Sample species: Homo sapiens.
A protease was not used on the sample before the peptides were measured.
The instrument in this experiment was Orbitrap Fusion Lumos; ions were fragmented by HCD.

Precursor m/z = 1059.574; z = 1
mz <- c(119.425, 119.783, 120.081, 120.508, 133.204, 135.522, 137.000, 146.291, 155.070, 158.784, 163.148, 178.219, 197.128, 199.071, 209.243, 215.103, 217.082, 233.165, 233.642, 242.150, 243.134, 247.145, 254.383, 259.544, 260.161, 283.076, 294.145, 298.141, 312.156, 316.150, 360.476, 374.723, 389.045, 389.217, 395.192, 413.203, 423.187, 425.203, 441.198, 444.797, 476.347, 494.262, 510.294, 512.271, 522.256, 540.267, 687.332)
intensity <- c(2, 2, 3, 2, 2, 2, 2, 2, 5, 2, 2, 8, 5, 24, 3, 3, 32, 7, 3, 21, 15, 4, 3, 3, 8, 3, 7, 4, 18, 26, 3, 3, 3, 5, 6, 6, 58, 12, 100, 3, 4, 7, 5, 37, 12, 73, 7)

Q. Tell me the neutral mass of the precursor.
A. 1058.567 Da, from (m/z − 1.00728) × 1.

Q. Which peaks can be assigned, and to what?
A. 260.161 -> y2 +QL, 312.156 -> b3 +(pyro)-QLS, 441.198 -> b4 +E, 540.267 -> b5 +V, 687.332 -> b6 +F, 242.150 -> y2-H2O, 423.187 -> b4-H2O, 522.256 -> b5-H2O, 197.128 -> a2, 413.203 -> a4, 512.271 -> a5, 199.071 -> int. SE-H2O, 217.082 -> int. SE, 247.145 -> int. VF, 298.141 -> int. SEV-H2O, 316.150 -> int. SEV, 389.217 -> int. FIQ, 120.081 -> imm. F

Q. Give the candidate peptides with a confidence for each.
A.
#1 (pyro)-QLSEVFIQL, 99%

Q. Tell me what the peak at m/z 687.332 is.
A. m/z: 687.332 | Ion: b6 | Description: the first 6 residues (QLSEVF), charge 1+

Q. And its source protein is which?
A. SWI/SNF-related matrix-associated actin-dependent regulator of chromatin subfamily A member 2 (SMARCA2, P51531), residues 1422 to 1430 (shared; other genes: 1).

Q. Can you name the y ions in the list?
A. y2.